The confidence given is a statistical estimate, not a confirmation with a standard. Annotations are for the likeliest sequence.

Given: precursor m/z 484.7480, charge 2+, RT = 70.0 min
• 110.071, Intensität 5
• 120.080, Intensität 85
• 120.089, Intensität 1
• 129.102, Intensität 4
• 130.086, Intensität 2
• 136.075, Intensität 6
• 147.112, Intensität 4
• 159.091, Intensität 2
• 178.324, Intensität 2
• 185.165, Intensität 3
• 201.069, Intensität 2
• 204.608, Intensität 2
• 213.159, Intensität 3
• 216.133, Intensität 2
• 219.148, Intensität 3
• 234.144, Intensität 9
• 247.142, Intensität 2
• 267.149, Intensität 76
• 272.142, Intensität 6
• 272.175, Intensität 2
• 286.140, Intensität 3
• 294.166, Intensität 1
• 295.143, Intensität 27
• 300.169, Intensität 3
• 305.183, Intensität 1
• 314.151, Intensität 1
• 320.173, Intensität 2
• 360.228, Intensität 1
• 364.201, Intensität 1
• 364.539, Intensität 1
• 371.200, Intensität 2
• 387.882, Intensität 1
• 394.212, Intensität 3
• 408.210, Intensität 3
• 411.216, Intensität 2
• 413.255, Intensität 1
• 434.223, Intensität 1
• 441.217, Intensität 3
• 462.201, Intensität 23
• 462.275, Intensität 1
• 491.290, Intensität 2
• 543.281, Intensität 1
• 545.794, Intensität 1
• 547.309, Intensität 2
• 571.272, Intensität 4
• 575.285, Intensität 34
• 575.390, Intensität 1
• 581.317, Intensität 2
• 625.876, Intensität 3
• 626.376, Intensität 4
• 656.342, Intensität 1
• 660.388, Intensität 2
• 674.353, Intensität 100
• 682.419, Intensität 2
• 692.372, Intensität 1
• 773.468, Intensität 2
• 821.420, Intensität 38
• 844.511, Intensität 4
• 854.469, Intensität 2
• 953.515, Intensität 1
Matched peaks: 147.112 y1 +K; 234.144 y2 +S; 462.201 y3 +C[Nethylmaleimide]; 575.285 y4 +L; 674.353 y5 +V; 821.420 y6 +F; 411.216 y6(2+); 295.143 b2 +FF; 394.212 b3 +V; 129.102 y1-H2O; 130.086 y1-NH3; 216.133 y2-H2O; 656.342 y5-H2O; 267.149 a2; 185.165 internal-VL-CO; 213.159 internal-VL; 219.148 internal-FV-CO; 247.142 internal-FV; 360.228 internal-FVL; 441.217 internal-VLC[Nethylmaleimide]; 120.080 F immonium
Possible peptides:
#1 FFVLC[Nethylmaleimide]SK (prob. 0.99)
Modified residues: N-ethylmaleimide on C5 | Chemical formula: C47H69N9O11S | Precursor error: -2.4 ppm | Share of listed intensity explained: 83% | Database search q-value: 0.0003 | Protein's organism: Rhodotorula toruloides

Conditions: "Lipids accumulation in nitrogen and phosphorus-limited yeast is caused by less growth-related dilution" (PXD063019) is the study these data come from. The study covers Yarrowia lipolytica and Rhodotorula toruloides. Experimental condition: strain: IFO0880; material: cells; method: label-free data-dependent acquisition, Orbitrap Fusion Lumos. The digestion used trypsin. Ions fragmented via HCD.